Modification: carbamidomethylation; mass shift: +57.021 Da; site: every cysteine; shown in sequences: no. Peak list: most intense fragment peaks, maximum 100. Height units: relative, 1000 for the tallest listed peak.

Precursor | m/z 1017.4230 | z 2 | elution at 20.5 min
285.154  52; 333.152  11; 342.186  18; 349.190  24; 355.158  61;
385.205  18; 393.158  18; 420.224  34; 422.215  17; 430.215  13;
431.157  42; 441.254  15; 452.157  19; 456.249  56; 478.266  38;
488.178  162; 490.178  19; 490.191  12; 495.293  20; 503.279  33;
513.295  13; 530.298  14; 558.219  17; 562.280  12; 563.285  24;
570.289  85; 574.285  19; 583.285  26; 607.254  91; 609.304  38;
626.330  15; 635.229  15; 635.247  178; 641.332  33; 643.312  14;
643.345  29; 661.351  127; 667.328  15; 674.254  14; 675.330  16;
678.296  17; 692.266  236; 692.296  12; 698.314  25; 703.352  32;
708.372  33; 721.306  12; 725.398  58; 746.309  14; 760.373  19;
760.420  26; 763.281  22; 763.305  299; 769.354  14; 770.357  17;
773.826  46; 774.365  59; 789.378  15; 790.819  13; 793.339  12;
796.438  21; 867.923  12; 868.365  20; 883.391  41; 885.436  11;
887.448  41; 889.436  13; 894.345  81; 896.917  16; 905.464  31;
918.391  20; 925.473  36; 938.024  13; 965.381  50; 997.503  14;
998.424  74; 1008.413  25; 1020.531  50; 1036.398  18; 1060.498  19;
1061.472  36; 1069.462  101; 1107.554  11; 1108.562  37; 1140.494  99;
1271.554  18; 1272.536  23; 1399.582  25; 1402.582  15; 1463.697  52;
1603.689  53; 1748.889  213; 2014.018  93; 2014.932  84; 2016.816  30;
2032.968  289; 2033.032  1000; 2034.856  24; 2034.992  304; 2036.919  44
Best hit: (-17.03)-QSTMGFGAMAADNADYAAMK (confidence 99%)
Modifications: cyclisation to pyroglutamate on the N-terminus
Formula: C85H128N22O30S3
Precursor mass error: -0.7 ppm
Explained intensity: 32%
Backbone bonds with an ion: 15 of 19
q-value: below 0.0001
From protein: ATPase AAA-2 domain protein (Amuc_0059, B2ULB6)
Observed mass: 2032.831 Da
Order not shown by the fragments: Q1-S2, T3-M4, A18-K20
Peak assignments:
ion	m/z
b8+	763.31
b7+	692.27
b6+	635.25
b5+	488.18
y10+	1069.46
y11+	1140.49
a6+	607.25
b9+	894.35
y9+	998.42
y16+	1603.69
b10+	965.38
y15++	773.83
b4+	431.16
y8+	883.39
y4+	420.22
y5+	583.29
y6+	698.31
y14+	1399.58
precursor-H2O++	1008.41
y3+	349.19
y18++	918.39
internal MGFG	393.16
y12+	1271.55
y7+	769.35
b7-H2O+	674.25
y16-H2O++	793.34
internal GFGA	333.15
Likely co-fragmented peptide: QGVPLMVAESPYVGTGIEGK, charge 2, m/z 1016.52; its peaks: b3+ 285.15, b5+ 495.29, y5+ 503.28, b6+ 626.33, y7+ 661.35, b7+ 725.40, y8+ 760.42, b8+ 796.44, b9+ 925.47, y10+ 1020.53

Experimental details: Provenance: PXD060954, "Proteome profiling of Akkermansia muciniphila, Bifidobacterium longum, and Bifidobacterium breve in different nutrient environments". Taxonomy: Akkermansia muciniphila ATCC BAA-835. Conditions of this sample: strain: ATCC BAA-835; treatment: monoculture; medium: BHI base medium; material: cell pellet; time: 24 h. Proteins were subjected to digestion with trypsin. Measured on timsTOF Pro.